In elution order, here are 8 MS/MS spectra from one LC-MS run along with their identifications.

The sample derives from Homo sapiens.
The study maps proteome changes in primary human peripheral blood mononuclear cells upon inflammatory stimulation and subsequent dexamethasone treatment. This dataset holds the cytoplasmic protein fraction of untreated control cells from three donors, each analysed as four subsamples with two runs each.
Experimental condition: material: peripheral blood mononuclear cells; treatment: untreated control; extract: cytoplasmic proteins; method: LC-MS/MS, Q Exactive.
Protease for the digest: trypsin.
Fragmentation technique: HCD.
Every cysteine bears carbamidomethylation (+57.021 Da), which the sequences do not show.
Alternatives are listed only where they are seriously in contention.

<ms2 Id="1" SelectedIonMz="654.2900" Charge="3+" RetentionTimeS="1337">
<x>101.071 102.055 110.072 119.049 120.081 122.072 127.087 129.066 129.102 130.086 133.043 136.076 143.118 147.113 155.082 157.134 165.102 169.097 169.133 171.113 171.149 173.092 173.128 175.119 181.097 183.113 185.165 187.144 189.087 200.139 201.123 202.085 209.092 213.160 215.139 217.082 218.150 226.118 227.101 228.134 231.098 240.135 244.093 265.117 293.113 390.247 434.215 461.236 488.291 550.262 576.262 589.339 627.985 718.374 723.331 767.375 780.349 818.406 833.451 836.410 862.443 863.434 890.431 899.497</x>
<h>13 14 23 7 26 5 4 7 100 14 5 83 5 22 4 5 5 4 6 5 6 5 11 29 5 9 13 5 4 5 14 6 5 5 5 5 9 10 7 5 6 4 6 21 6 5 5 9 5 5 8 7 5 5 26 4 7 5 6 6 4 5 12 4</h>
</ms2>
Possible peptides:
#1 YEDNKGSNDTIFDNEAK via the M+1 peak (85%)
Elemental formula: C82H122N22O34 | Calculated monoisotopic mass: 1958.8494 Da
Annotated peaks: 147.11 = y1 | 218.15 = y2 | 461.24 = y4 | 576.26 = y5 | 723.33 = y6 | 836.41 = y7 | 293.11 = b2 | 129.10 = y1-H2O | 130.09 = y1-NH3 | 200.14 = y2-H2O | 201.12 = y2-NH3 | 818.41 = y7-H2O | 265.12 = a2 | 102.06 = E immonium | 120.08 = F immonium | 136.08 = Y immonium

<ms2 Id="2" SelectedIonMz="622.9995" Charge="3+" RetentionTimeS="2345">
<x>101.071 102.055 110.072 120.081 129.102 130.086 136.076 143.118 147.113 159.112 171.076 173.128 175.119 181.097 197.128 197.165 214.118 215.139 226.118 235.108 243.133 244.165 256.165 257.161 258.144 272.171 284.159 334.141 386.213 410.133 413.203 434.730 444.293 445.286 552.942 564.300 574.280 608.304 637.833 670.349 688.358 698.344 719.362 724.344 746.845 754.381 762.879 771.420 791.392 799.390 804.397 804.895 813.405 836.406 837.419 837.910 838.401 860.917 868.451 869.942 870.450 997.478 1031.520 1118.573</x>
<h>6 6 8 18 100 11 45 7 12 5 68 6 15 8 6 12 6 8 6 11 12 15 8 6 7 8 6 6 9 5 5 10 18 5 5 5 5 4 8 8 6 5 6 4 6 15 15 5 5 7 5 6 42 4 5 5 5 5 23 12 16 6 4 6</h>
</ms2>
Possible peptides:
#1 KITSYFLNEGSQARPR (99%)
Elemental formula: C82H131N25O25 | Calculated monoisotopic mass: 1865.9748 Da
Annotated peaks: 175.12 = y1 | 272.17 = y2 | 771.42 = y7 | 386.21 = y7^2 | 564.30 = y10^2 | 637.83 = y11^2 | 719.36 = y12^2 | 762.88 = y13^2 | 813.41 = y14^2 | 869.94 = y15^2 | 997.48 = y9-NH3 | 804.40 = y14-H2O^2 | 804.90 = y14-NH3^2 | 101.07 = Q immonium | 102.06 = E immonium | 120.08 = F immonium | 136.08 = Y immonium | 870.45 = y15^2 iso1

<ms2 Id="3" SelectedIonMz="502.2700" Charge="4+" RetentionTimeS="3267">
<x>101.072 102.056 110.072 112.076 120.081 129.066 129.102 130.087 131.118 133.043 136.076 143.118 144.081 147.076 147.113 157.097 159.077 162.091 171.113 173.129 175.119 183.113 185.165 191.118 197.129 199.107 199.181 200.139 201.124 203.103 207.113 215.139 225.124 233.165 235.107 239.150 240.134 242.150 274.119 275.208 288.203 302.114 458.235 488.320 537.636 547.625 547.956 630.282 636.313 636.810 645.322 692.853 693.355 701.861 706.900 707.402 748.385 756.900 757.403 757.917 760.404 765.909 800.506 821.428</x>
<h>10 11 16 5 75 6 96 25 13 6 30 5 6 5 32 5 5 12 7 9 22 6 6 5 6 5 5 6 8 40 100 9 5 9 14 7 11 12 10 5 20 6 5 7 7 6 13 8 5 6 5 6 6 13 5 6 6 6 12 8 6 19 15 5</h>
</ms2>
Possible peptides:
#1 SFIQKLQEEEDREVKK (90%)
Elemental formula: C87H144N24O30 | Calculated monoisotopic mass: 2005.0480 Da
Annotated peaks: 147.11 = y1 | 275.21 = y2 | 645.32 = y10^2 | 701.86 = y11^2 | 765.91 = y12^2 | 235.11 = b2 | 129.10 = y1-H2O | 130.09 = y1-NH3 | 636.31 = y10-H2O^2 | 636.81 = y10-NH3^2 | 692.85 = y11-H2O^2 | 693.36 = y11-NH3^2 | 756.90 = y12-H2O^2 | 757.40 = y12-NH3^2 | 821.43 = y13-NH3^2 | 458.24 = b4-H2O | 207.11 = a2 | 101.07 = Q immonium | 102.06 = E immonium | 120.08 = F immonium

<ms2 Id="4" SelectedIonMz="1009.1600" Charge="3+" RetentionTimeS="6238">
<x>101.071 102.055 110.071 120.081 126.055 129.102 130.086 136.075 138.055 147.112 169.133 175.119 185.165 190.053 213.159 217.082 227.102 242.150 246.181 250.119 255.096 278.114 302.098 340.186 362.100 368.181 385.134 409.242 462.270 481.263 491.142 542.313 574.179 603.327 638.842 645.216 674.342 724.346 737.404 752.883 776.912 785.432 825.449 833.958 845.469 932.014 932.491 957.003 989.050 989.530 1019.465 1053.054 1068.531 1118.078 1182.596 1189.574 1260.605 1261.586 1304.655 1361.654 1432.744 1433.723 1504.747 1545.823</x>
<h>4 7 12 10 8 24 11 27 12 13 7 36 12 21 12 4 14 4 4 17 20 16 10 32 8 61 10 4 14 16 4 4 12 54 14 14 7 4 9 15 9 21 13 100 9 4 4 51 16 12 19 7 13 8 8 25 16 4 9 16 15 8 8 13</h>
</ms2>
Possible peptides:
#1 [Acetyl]-M[Oxidation]DGETAEEQGGPVPPPVAPGGPGLGGAPGGRR (90%)
Elemental formula: C127H201N39O45S | Calculated monoisotopic mass: 3024.4359 Da
Annotated peaks: 175.12 = y1 | 542.31 = y5 | 603.33 = y14^2 | 638.84 = y15^2 | 785.43 = y18^2 | 833.96 = y19^2 | 932.01 = y21^2 | 989.05 = y23^2 | 1053.05 = y24^2 | 190.05 = b1 | 362.10 = b3 | 491.14 = b4 | 776.91 = y18-NH3^2 | 825.45 = y19-NH3^2 | 574.18 = b5-H2O | 645.22 = b6-H2O | 302.10 = internal DGE | 462.27 = internal PPPVA | 101.07 = Q immonium | 102.06 = E immonium

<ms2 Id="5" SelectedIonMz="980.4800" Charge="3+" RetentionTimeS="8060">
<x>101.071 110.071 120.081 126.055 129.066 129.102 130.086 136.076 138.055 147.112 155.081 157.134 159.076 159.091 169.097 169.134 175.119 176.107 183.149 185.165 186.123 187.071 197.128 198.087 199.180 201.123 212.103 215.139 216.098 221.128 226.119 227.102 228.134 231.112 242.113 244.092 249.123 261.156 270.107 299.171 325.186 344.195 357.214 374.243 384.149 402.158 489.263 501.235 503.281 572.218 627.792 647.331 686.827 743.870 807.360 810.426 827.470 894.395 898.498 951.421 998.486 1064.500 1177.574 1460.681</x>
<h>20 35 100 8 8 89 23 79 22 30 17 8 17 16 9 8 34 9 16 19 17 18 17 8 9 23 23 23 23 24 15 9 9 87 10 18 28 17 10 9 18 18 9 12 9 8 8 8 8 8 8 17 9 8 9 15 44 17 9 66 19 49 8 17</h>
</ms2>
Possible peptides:
#1 FTLPGSGTEGPAKQENFILGSCGTDQVK via the M+1 peak (85%)
Elemental formula: C127H200N34O44S | Calculated monoisotopic mass: 2937.4178 Da
Annotated peaks: 147.11 = y1 | 374.24 = y3 | 489.26 = y4 | 647.33 = y6 | 807.36 = y7 | 894.40 = y8 | 951.42 = y9 | 1064.50 = y10 | 1177.57 = y11 | 249.12 = b2 | 129.10 = y1-H2O | 130.09 = y1-NH3 | 357.21 = y3-NH3 | 231.11 = b2-H2O | 344.20 = b3-H2O | 221.13 = a2 | 226.12 = internal GPA | 242.11 = internal PGS | 402.16 = internal GTDQ | 101.07 = Q immonium | 120.08 = F immonium

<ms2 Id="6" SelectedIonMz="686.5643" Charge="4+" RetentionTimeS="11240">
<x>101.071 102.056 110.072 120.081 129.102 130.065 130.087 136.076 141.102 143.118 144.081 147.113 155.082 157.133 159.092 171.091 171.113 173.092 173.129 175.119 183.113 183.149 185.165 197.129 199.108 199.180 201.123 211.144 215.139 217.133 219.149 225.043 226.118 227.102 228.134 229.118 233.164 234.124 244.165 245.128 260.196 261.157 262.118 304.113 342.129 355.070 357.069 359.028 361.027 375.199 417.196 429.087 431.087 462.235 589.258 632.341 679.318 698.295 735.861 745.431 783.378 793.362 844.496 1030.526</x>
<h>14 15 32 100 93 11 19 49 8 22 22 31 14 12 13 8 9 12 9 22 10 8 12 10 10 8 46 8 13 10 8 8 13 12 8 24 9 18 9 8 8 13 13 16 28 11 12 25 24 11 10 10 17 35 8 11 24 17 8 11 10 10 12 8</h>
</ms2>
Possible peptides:
#1 EAPEDIQDLM[Oxidation]DIFGDRYCALNNK (90%)
Elemental formula: C116H179N31O42S2 | Calculated monoisotopic mass: 2742.2265 Da
Annotated peaks: 147.11 = y1 | 261.16 = y2 | 375.20 = y3 | 679.32 = y11^2 | 735.86 = y12^2 | 129.10 = y1-H2O | 130.09 = y1-NH3 | 102.06 = a1 | 173.09 = a2 | 342.13 = internal PED | 698.30 = internal PEDIQD | 101.07 = Q immonium | 120.08 = F immonium | 136.08 = Y immonium

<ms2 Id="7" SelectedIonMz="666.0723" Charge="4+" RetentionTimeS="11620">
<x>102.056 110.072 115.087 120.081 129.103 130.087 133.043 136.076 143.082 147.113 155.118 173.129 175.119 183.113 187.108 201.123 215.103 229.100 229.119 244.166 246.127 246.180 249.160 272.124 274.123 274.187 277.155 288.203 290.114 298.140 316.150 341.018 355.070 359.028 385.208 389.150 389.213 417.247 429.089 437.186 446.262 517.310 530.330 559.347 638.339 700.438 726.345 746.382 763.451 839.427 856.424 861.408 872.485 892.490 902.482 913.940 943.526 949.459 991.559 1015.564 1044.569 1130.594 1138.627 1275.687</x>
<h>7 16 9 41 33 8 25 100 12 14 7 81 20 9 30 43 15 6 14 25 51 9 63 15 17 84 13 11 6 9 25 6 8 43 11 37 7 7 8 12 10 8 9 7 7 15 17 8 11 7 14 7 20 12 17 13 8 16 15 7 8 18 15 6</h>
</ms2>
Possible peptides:
#1 YICLDVAN[Deamidated]GYSEHFVEFVKDVR (99%)
Elemental formula: C121H177N29O37S | Calculated monoisotopic mass: 2660.2581 Da
Annotated peaks: 175.12 = y1 | 274.19 = y2 | 389.21 = y3 | 517.31 = y4 | 763.45 = y6 | 892.49 = y7 | 991.56 = y8 | 1138.63 = y9 | 1275.69 = y10 | 746.38 = y12^2 | 856.42 = y14^2 | 913.94 = y15^2 | 949.46 = y16^2 | 277.16 = b2 | 437.19 = b3 | 249.16 = a2 | 389.15 = internal CLD | 102.06 = E immonium | 110.07 = H immonium | 120.08 = F immonium | 133.04 = C(cam) immonium | 136.08 = Y immonium

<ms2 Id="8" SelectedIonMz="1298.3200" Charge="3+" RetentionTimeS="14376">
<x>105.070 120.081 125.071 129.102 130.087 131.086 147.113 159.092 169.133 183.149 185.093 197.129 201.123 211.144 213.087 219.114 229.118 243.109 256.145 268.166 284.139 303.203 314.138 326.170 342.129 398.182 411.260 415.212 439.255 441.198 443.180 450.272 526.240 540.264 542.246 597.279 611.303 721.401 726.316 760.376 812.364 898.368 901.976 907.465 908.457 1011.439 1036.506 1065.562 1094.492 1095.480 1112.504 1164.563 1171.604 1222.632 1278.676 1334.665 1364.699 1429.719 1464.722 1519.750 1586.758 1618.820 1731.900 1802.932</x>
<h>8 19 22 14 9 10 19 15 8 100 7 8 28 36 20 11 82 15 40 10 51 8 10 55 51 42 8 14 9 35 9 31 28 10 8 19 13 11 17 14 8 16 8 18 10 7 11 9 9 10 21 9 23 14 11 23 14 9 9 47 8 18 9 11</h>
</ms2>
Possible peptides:
#1 VEPIPWNQAEGDLTPDEVVALVGQGLQEGERDFGVK via the M+1 peak (85%)
Elemental formula: C172H267N45O58 | Calculated monoisotopic mass: 3890.9327 Da
Annotated peaks: 147.11 = y1 | 303.20 = y3 | 450.27 = y4 | 721.40 = y6 | 907.47 = y8 | 1036.51 = y9 | 1334.67 = y12 | 1519.75 = y14 | 760.38 = y14^2 | 1618.82 = y15 | 1731.90 = y16 | 1802.93 = y17 | 901.98 = y17^2 | 1065.56 = y20^2 | 1171.60 = y22^2 | 1278.68 = y24^2 | 1364.70 = y26^2 | 1464.72 = y28^2 | 229.12 = b2 | 326.17 = b3 | 439.26 = b4 | 1164.56 = b10 | 129.10 = y1-H2O | 130.09 = y1-NH3 | 201.12 = a2 | 411.26 = a4 | 183.15 = internal PI-CO | 185.09 = internal PD-CO | 211.14 = internal PI | 213.09 = internal PD | 243.11 = internal NQ | 256.15 = internal PW-CO | 284.14 = internal PW | 342.13 = internal PDE | 398.18 = internal PWN | 441.20 = internal PDEV | 443.18 = internal TPDE | 526.24 = internal PWNQ | 540.26 = internal PDEVV | 597.28 = internal PWNQA | 611.30 = internal PDEVVA | 726.32 = internal PWNQAE | 120.08 = F immonium | 159.09 = W immonium